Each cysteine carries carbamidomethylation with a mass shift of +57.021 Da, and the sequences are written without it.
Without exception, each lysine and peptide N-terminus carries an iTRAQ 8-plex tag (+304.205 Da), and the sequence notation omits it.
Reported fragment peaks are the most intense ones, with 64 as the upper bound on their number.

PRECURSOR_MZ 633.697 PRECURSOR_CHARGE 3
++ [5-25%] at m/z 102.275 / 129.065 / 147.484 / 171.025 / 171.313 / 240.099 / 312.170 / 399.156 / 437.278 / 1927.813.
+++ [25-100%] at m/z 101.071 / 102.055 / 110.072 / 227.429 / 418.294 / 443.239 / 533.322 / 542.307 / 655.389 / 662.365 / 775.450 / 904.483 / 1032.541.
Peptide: LDEIEQVILVGGAT[-18.0106]R (probable)
Modified residues: dehydration on T14
Theoretical neutral mass: 1898.0780 Da
Matched intensity: 65%
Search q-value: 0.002
Measured neutral mass: 1898.069 Da
Order taken from the database: V7-I8, G11-R15
Annotated peaks: 101.071 (imm(Q)); 102.055 (imm(E)); 129.065 (internal GA); 312.170 (y3-NH3+); 418.294 (b1+); 443.239 (y5+); 533.322 (b2+); 542.307 (y6+); 655.389 (y7+); 662.365 (b3+); 775.450 (b4+); 904.483 (b5+); 1032.541 (b6+)

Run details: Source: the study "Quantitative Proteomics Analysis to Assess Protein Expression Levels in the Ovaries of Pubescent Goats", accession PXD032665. Taxonomy: Capra hircus. Digestion enzyme: trypsin. MS used: Q Exactive HF.